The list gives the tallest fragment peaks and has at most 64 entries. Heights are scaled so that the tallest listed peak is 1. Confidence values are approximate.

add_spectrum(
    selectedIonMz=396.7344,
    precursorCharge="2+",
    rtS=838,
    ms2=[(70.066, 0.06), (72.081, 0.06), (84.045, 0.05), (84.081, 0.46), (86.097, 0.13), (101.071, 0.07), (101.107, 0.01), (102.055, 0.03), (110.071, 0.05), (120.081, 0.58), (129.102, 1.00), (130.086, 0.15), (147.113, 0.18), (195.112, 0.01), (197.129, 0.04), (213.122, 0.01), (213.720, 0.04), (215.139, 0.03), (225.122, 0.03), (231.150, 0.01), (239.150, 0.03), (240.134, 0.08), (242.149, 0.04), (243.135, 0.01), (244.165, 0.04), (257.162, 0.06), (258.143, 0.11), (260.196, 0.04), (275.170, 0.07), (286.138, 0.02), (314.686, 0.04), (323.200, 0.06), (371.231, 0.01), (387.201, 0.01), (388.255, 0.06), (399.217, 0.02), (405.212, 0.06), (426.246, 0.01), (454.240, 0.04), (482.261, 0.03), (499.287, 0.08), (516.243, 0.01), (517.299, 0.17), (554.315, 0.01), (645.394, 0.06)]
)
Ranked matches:
  [+43.0058]-ITLGAFK	60%
  SFAVLQK	15%
Different peptides fit this precursor.
Neutral mass: 791.454 Da
Annotation, taking the likeliest candidate:
147.11 y1
258.14 b2
371.23 b3
499.29 b5
130.09 y1-NH3
405.21 y4-NH3
240.13 b2-H2O
129.10 a1
197.13 int. TL-H2O
215.14 int. TL
242.15 int. LGA
84.08 immonium K-NH3
86.10 immonium L/I
101.11 immonium K
120.08 immonium F

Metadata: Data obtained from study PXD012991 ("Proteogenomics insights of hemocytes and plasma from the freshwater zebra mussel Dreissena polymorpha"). Biological source: Dreissena polymorpha. Proteins were cut into peptides with trypsin. Acquisition was done on Q Exactive.